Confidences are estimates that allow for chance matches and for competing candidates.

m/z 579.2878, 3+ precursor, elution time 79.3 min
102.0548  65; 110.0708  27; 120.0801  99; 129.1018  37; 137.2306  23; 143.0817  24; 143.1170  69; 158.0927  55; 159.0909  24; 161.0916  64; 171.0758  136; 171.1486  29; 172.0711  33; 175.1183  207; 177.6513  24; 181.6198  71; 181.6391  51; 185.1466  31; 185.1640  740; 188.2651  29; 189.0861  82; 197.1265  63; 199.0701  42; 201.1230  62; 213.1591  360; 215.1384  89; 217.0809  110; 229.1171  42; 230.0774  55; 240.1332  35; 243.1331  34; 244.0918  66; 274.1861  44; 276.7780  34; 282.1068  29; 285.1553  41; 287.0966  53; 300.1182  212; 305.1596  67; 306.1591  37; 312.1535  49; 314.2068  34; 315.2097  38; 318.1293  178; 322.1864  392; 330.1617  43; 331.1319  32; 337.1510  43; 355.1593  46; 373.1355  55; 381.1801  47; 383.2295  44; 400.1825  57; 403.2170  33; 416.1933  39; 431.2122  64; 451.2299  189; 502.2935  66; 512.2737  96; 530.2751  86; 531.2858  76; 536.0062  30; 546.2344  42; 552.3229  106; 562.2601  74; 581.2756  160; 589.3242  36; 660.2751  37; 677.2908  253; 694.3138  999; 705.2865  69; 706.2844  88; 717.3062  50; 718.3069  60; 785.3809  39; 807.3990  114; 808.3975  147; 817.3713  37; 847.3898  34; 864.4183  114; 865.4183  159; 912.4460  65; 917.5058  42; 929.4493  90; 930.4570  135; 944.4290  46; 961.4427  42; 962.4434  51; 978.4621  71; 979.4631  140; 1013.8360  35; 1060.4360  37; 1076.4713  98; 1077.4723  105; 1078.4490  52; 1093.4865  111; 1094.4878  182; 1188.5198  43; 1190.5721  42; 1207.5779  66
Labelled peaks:
- y1 +R, 175.12
- y2 +F, 322.19
- y3 +E, 451.23
- y5 +NE, 694.31
- y6 +L, 807.40
- y7 +G, 864.42
- y8 +N, 978.46
- y9 +D, 1093.49
- b2 +IV, 213.16
- b3 +T, 314.21
- b5 +SE, 530.28
- b9, 929.45
- y1-NH3, 158.09
- y2-NH3, 305.16
- y4-H2O, 562.26
- y5-NH3, 677.29
- y7-NH3, 847.39
- y8-NH3, 961.44
- b4-H2O, 383.23
- b5-H2O, 512.27
- a2, 185.16
- int. TS-CO, 161.09
- int. TS-H2O, 171.08
- int. NG, 172.07
- int. TS, 189.09
- int. SE-H2O, 199.07
- int. VT, 201.12
- int. EI-CO, 215.14
- int. SE, 217.08
- int. ID, 229.12
- int. DN, 230.08
- int. EI, 243.13
- int. NE, 244.09
- int. NGL, 285.16
- int. DNG, 287.10
- int. TSE-H2O, 300.12
- int. TSE, 318.13
- int. NEE, 373.14
- int. IDNG, 400.18
- int. TSEI, 431.21
- immonium E, 102.05
- immonium F, 120.08
- y8-NH3 M+1, 962.44
Candidates:
#1 IVTSEIDNGLNEEFR, 99%
Elemental formula: C74H118N20O28 | Calculated monoisotopic mass: 1734.8424 Da | Precursor mass error: -0.5 ppm | Share of listed intensity explained: 64% | Backbone bonds with an ion: 11 of 14 | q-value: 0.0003 | Source protein: Uridine kinase-like protein 4 (UKL4, O65583) | Residues: 437-451 | Protein's organism: Arabidopsis thaliana | Residues the ladder does not order: I1-V2, S4-E5, N11-E12

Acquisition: The sample was taken from Arabidopsis thaliana. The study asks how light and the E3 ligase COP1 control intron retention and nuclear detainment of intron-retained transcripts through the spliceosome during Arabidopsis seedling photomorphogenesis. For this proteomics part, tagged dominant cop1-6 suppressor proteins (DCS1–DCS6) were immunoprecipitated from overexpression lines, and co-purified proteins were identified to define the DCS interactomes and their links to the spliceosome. Sample details: genotype: DCS3 overexpression (HA tag); treatment: immunoprecipitation bait DCS3 (HA tag). The digestion used trypsin. MS2 spectra: HCD, acquired on Orbitrap Fusion.